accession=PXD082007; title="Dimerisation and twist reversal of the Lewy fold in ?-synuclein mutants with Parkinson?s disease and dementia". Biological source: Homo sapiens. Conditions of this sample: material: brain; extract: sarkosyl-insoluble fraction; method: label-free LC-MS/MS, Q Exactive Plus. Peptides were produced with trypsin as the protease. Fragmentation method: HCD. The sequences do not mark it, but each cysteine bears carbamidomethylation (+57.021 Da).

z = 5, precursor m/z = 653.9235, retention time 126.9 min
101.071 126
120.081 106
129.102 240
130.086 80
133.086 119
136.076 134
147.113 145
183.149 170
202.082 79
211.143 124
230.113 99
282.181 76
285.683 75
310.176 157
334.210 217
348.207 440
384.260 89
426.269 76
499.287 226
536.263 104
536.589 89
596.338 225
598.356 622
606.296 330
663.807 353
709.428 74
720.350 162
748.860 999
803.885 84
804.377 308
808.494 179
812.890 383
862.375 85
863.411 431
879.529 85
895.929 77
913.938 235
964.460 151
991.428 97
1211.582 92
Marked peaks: y1 at 147.113, y2 at 310.176, y10 at 1211.582, y10^2+ at 606.296, y11^2+ at 663.807, y12^2+ at 720.350, y13^2+ at 748.860, y14^2+ at 812.890, y15^2+ at 863.411, y16^2+ at 913.938, y17^2+ at 964.460, b5 at 499.287, b6 at 598.356, b7^2+ at 348.207, b8 at 808.494, b9 at 879.529, y1-H2O at 129.102, y1-NH3 at 130.086, y14-H2O^2+ at 803.885, y14-NH3^2+ at 804.377, PL-CO internal at 183.149, PL internal at 211.143, TQ internal at 230.113, PLA internal at 282.181, KGVV internal at 384.260, immonium Q at 101.071, immonium Y at 136.076
Interpretation: VDKGVVPLAGTDGETTTQGLDGLSERCAQYK
Posterior probability: 0.99
Molecular formula: C137H225N39O51S | Calculated mass: 3264.5932 Da | Precursor error: -3.7 ppm | Intensity explained: 82% | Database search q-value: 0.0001